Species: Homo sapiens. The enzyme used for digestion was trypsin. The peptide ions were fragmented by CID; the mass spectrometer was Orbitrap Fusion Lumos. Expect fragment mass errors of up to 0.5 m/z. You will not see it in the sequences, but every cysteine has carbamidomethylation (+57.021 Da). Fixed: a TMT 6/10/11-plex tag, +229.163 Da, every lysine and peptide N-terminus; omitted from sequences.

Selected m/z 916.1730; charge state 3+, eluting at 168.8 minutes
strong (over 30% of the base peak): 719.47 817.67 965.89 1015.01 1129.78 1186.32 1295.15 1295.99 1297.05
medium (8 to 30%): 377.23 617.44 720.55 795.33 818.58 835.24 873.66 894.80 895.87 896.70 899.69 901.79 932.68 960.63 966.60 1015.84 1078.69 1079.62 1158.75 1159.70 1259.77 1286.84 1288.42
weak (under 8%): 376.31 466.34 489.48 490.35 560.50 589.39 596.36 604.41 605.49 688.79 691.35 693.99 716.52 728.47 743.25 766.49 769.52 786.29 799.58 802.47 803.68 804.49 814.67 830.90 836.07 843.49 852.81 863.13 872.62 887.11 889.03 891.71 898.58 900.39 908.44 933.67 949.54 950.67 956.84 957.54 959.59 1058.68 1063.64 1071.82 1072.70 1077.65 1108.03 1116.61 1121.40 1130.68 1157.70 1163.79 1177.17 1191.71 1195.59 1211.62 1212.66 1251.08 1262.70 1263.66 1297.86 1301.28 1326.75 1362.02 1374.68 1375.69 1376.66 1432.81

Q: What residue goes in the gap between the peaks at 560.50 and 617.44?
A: The gap equals 56.94 and corresponds to glycine (G), which has a residue mass of 57.02.

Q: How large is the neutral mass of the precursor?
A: The neutral mass is 2745.497 Da, from (m/z − 1.00728) × 3.

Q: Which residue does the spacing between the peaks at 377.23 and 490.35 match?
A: They sit 113.12 apart, and that matches leucine or isoleucine (L/I) (residue mass 113.08).

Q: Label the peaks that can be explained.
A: 376.31 y1, 377.23 b1, 489.48 y2, 490.35 b2, 560.50 y3, 604.41 b3, 617.44 y4, 716.52 y5, 719.47 b4, 720.55 b4 isotope, 795.33 b12++, 799.58 y6-H2O, 802.47 b5-H2O, 817.67 y6, 818.58 y6 isotope, 835.24 y14++, 932.68 y7, 933.67 y7 isotope, 949.54 b6, 965.89 b15++, 1015.01 y17++, 1078.69 b7, 1079.62 b7 isotope, 1158.75 y9, 1159.70 y9 isotope, 1191.71 b8, 1262.70 b9, 1263.66 b9 isotope, 1432.81 b11

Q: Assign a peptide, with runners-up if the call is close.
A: FLNDTEELAVARPEDTVGALK (0.99)

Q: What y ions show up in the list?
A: y1, y2, y3, y4, y5, y6, y7, y9, y14 and y17.

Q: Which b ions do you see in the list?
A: b1, b2, b3, b4, b6, b7, b8, b9, b11, b12 and b15.

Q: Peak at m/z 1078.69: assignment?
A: m/z: 1078.69 | Ion: b7 | Description: the first 7 residues (FLNDTEE), charge 1+

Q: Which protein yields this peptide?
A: Transmembrane and ubiquitin-like domain-containing protein 2 (TMUB2, Q71RG4), residues 180 to 200.